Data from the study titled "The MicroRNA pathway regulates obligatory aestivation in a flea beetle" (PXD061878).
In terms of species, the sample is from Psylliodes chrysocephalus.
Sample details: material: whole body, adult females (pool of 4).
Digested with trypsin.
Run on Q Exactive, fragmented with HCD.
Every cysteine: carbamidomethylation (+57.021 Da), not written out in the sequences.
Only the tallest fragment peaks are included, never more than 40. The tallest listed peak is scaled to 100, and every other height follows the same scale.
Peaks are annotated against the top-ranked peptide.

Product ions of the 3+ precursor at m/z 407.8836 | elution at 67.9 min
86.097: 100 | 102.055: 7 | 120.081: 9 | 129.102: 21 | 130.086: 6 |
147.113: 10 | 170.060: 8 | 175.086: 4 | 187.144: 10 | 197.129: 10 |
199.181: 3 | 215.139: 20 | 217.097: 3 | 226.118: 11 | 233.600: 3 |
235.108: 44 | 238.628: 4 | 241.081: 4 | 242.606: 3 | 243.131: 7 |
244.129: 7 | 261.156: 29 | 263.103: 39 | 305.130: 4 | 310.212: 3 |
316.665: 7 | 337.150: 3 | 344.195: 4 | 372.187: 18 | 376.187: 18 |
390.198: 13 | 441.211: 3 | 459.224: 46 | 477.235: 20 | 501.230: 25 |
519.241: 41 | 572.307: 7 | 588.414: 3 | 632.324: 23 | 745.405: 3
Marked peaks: y1+ = 147.11 | y2+ = 261.16 | y3+ = 390.20 | y4+ = 519.24 | y5+ = 632.32 | y5++ = 316.67 | y6+ = 745.41 | b2+ = 263.10 | b3+ = 376.19 | b4+ = 477.24 | y1-H2O+ = 129.10 | y1-NH3+ = 130.09 | y2-NH3+ = 244.13 | y3-H2O+ = 372.19 | y4-H2O+ = 501.23 | b4-H2O+ = 459.22 | b5-H2O+ = 572.31 | a2+ = 235.11 | internal IT-CO = 187.14 | internal IT-H2O = 197.13 | internal IT = 215.14 | imm(L/I) = 86.10 | imm(E) = 102.06 | imm(F) = 120.08
Top candidate: DFITILEENK
Est. probability: 99%
Elemental formula: C55H88N12O19; Bonds covered: 8 of 9; Protein match: Uncharacterized protein (PSYICH_LOCUS2493, A0A9P0CHA6); Location: 164-173; Protein's organism: Psylliodes chrysocephalus; Order taken from the database: D1-F2